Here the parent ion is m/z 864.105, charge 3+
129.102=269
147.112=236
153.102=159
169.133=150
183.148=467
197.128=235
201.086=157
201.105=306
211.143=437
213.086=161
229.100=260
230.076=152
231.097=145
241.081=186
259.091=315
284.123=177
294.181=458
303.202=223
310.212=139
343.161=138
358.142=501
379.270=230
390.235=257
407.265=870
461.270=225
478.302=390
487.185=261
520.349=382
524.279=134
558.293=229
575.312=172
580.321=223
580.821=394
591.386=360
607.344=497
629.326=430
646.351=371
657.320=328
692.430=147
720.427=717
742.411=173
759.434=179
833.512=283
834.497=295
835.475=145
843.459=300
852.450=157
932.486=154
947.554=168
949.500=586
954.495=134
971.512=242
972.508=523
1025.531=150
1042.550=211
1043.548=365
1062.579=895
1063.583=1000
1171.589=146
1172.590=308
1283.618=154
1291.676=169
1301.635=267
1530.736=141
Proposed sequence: IPPVLAELNDPMEEAET[Dehydrated]IANASGVK (60%); IPPVLAELNDPMEEAE[Dehydrated]TIANASGVK (25%)
Too few site-determining ions to place the modification firmly.
Neutral mass: 2589.293 Da
Peak labels under the best match:
y1: 147.112
y3: 303.202
y4: 390.235
y5: 461.270
y6: 575.312
y7: 646.351
y8: 759.434
y10: 971.512
y11: 1042.550
y12: 1171.589
b2: 211.143
b4: 407.265
b5: 520.349
b6: 591.386
b7: 720.427
b8: 833.512
b9: 947.554
b10: 1062.579
y1-H2O: 129.102
y7-NH3: 629.326
y8-NH3: 742.411
y10-NH3: 954.495
y11-NH3: 1025.531
y13-NH3: 1283.618
b14-H2O: 1530.736
a2: 183.148
a4: 379.270
a7: 692.430
internal PV-CO: 169.133
internal PV: 197.128
internal AE: 201.086
internal PM-CO: 201.105
internal DP: 213.086
internal PM: 229.100
internal ND: 230.076
internal EE-CO: 231.097
internal EE-H2O: 241.081
internal EE: 259.091
internal AET[Dehydrated]: 284.123
internal PPV: 294.181
internal PVL: 310.212
internal LND: 343.161
internal PME: 358.142
internal PPVLA: 478.302
internal PMEE: 487.185
internal PPVLAE: 607.344
b10 13C: 1063.583

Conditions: Species: Arabidopsis thaliana. Recorded for this sample: genotype: DCS2 overexpression (YFP tag); treatment: immunoprecipitation bait DCS2 (YFP tag). The proteins underwent trypsin digestion. Acquisition details: instrument Orbitrap Fusion, fragmentation HCD.